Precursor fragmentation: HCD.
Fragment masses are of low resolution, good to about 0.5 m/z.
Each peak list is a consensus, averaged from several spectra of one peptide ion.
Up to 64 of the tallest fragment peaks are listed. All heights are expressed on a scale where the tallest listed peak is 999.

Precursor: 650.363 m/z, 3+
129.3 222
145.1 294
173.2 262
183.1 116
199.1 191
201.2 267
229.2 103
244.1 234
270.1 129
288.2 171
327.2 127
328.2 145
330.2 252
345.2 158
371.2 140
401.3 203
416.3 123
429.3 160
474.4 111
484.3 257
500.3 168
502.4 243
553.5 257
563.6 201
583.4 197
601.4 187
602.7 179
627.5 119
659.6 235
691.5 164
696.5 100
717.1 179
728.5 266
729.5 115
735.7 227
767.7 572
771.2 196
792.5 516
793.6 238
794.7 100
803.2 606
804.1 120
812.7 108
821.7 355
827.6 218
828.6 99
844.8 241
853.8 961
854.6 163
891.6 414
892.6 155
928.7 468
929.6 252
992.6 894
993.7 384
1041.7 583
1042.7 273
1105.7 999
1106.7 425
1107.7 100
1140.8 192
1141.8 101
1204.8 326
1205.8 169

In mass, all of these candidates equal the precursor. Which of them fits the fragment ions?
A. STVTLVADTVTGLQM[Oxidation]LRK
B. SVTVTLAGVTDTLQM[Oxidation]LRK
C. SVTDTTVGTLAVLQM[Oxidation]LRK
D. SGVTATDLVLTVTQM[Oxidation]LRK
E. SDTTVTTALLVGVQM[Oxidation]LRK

(D)

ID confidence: 99%
Assignments:
mz,ion
416.3,y3
691.5,y5
792.5,y6
891.6,y7
992.6,y8
1105.7,y9
553.5,y9(2+)
1204.8,y10
659.6,y11(2+)
717.1,y12(2+)
803.2,y14(2+)
853.8,y15(2+)
145.1,b2
244.1,b3
345.2,b4
327.2,b4-H2O
602.7,y16(3+) or y10(2+)
767.7,y13(2+) or b15(2+)
793.6,y6 isotope
892.6,y7 isotope
993.7,y8 isotope
1106.7,y9 isotope
1205.8,y10 isotope